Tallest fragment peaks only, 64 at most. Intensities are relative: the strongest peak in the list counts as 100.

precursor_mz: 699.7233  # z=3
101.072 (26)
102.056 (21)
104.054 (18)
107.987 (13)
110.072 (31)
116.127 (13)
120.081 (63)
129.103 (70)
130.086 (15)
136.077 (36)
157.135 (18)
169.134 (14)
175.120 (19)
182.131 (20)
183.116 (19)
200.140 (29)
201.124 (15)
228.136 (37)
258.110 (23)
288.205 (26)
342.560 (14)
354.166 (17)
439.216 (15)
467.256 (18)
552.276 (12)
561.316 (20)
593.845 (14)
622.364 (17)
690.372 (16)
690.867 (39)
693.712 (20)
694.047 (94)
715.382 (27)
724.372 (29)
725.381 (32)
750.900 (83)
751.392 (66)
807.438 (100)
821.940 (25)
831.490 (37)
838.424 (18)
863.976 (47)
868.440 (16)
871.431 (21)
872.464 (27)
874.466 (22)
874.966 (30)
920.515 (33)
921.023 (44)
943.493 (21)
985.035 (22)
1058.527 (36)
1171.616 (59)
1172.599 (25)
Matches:
1. QEILIALERGELSAQEAAR, fairly confident, 90%
Mods: none | Formula: C89H153N27O31 | Calculated monoisotopic mass: 2096.1226 Da | Error: +12.1 ppm | Explained intensity: 36% | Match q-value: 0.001 | Precursor neutral mass: 2096.148 Da | Residues whose order the peaks leave open: L7-A18
Peak identities:
  101.072 a1
  102.056 E immonium
  175.120 y1
  258.110 b2
  354.166 b3-NH3
  467.256 b4-NH3
  693.712 precursor-H2O^3+
  694.047 precursor-NH3^3+
  715.382 y13^2+
  750.900 y14^2+
  807.438 y15^2+
  863.976 y16^2+
  920.515 y17^2+
  921.023 y17^2+ isotope
  985.035 y18^2+

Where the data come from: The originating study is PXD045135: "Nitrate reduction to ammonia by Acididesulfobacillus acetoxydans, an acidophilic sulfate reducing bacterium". Sample organism: Acididesulfobacillus acetoxydans. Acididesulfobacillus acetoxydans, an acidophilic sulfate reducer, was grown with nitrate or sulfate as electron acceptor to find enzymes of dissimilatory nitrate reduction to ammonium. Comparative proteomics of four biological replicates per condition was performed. Recorded for this sample: strain: DSM 29876; material: cells; medium: anoxic basal medium with glycerol and yeast extract; time: mid-exponential phase; treatment: sulfate as electron acceptor (20 mM sulfate). The digestion used trypsin. MS/MS on Orbitrap Exploris 480, fragmentation by HCD.